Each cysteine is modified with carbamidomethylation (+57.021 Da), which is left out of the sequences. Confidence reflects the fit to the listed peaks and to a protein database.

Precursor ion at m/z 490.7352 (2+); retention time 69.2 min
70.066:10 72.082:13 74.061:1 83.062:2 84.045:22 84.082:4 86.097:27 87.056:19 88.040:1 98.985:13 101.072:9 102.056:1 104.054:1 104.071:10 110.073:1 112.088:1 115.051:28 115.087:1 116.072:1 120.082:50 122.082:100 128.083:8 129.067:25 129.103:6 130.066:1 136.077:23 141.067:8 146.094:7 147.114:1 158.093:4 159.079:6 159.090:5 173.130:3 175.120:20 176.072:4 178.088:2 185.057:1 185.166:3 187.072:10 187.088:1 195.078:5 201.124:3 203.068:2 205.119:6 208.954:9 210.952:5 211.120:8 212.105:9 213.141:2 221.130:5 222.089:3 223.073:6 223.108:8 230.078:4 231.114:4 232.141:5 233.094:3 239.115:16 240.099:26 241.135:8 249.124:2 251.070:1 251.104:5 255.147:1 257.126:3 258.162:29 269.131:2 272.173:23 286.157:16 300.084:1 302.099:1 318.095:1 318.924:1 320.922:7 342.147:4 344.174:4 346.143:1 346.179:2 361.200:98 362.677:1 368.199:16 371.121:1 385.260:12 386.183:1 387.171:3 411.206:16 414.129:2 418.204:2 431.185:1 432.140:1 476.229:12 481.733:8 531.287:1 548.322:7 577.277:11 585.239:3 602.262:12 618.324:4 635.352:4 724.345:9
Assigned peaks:
  175.120 y1
  361.200 y2
  476.229 y3
  577.277 y4
  724.345 y5
  362.677 y5^2+
  257.126 b2
  158.093 y1-NH3
  344.174 y2-NH3
  239.115 b2-H2O
  240.099 b2-NH3
  386.183 b3-H2O
  387.171 b3-NH3
  602.262 b5-H2O
  101.072 a1
  481.733 precursor-H2O^2+
  74.061 T immonium
  84.045 Q-NH3 immonium
  88.040 D immonium
  112.088 R-NH3 immonium
  120.082 F immonium
  159.090 W immonium
Peptide call: QQFTDWR
Reliability: firm
Lower-ranked matches: none found
Mods: none
Theoretical neutral mass: 979.4512 Da
Matched intensity: 35%
Backbone bonds with an ion: 5 of 6
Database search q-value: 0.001
Protein match: Secreted protein, putative (8051706, B7P1X2)
Position in protein: 26-32
Protein's organism: Ixodes scapularis
Precursor neutral mass: 979.456 Da
Order not fixed by the main ion series: none

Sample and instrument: Species in the dataset: Ixodes scapularis and Oryctolagus cuniculus. Experimental condition: extract: urea protein extract, trypsin digest. For digestion, trypsin was used. The instrument used was Q Exactive HF.